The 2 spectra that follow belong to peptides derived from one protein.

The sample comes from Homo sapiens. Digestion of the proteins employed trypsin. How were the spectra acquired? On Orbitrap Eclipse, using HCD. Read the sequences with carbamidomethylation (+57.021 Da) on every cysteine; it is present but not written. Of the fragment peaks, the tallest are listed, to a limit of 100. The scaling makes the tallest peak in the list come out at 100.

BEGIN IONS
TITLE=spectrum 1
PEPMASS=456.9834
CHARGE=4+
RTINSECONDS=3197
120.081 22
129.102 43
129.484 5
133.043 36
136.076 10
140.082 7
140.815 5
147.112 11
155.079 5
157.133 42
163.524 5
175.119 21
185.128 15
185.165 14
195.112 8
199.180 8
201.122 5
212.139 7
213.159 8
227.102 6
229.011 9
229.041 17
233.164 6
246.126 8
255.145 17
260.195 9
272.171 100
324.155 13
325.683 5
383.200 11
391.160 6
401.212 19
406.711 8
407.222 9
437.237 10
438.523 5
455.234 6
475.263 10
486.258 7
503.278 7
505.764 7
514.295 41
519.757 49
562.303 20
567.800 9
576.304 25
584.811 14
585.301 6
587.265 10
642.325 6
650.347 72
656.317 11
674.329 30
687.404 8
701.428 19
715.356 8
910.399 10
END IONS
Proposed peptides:
#1 KLDDDKPPEICLEPR: confident, 99%
Assigned peaks:
* 272.171 = y2
* 519.757 = b9++
* 514.295 = y4
* 133.043 = imm C(cam)
* 674.329 = y5
* 576.304 = b10++
* 175.119 = y1
* 401.212 = y3
* 255.145 = y2-NH3
* 324.155 = int PPE
* 383.200 = y3-H2O
* 656.317 = b11++
* 587.265 = b5
* 437.237 = int PPEI
* 406.711 = b7++
* 715.356 = b6
* 455.234 = b8++

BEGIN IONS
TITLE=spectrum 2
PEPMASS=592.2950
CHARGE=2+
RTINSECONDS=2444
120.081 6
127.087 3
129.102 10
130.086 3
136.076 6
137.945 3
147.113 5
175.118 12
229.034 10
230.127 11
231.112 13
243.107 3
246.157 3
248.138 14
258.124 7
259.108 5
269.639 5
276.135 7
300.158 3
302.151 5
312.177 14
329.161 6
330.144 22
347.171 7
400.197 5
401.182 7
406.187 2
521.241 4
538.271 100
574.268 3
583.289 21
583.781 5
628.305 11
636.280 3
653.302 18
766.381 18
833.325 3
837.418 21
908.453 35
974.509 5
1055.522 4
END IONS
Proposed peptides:
#1 QFAALDPEHR: confident, 99%
Assigned peaks:
* 538.271 = y4
* 908.453 = y8
* 330.144 = b3-NH3
* 583.289 = precursor-H2O++
* 837.418 = y7
* 653.302 = y5
* 766.381 = y6
* 312.177 = y2
* 248.138 = a2
* 175.118 = y1
* 628.305 = b6-H2O
* 401.182 = b4-NH3
* 347.171 = b3
* 276.135 = b2
* 258.124 = b2-H2O
* 120.081 = imm F
* 329.161 = b3-H2O
* 583.781 = precursor-NH3++
* 400.197 = b4-H2O
* 259.108 = b2-NH3
* 1055.522 = y9
* 521.241 = y4-NH3

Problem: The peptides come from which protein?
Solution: PHD finger protein 24 (PHF24, Q9UPV7).

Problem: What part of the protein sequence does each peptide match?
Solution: KLDDDKPPEICLEPR (110-124), QFAALDPEHR (251-260).

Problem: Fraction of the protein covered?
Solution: Coverage: 25 of 400 residues, 6%.